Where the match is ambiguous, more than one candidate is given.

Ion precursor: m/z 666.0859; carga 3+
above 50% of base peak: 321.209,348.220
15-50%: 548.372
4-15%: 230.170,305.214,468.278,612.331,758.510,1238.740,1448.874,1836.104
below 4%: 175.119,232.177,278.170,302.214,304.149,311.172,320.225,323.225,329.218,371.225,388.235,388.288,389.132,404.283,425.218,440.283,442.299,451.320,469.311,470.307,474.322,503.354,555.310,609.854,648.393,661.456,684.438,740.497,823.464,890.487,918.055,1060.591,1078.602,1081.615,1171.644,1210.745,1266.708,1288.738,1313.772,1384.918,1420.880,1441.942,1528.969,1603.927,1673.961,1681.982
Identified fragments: 451.320 (y1 +K(+304.21)), 548.372 (y2 +P), 661.456 (y3 +L), 758.510 (y4 +P), 1384.918 (y7 +PPK(+304.21)), 1441.942 (y8 +G), 1528.969 (y9 +S), 468.278 (b1 +(+304.21)-Y), 555.310 (b2 +S), 612.331 (b3 +G), 1238.740 (b6 +PPK(+304.21)), 1448.874 (b8 +PL), 740.497 (y4-H2O), 440.283 (a1), 1210.745 (a6), 1420.880 (a8), 684.438 (int GPPK(+304.21)), 305.214 (cleaved tag)
Match: (+304.21)-YSGPPK(+304.21)PLPK(+304.21)
Certainty: very high
Chemical formula: C76[13C]21H157N15[15N]6O22
Mass error: +1.0 ppm
Intensity explained: 27%
Bonds covered: 7 of 9
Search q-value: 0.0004
Protein: NPC intracellular cholesterol transporter 1 (Npc1, O35604)
Location: 44-53
Taxon: Mus musculus
Residues the ladder does not order: P4-K6

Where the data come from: Source organism: Mus musculus. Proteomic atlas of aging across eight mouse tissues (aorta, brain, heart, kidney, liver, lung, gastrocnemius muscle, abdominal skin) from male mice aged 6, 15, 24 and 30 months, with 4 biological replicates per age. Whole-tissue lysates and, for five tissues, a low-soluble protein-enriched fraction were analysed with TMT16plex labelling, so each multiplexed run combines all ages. The sample: strain: C57BL/6J; genotype: wild type; mixed in run: ages 6, 15, 24 and 30 months. Proteins were subjected to digestion with trypsin. Measured on Orbitrap Fusion Lumos.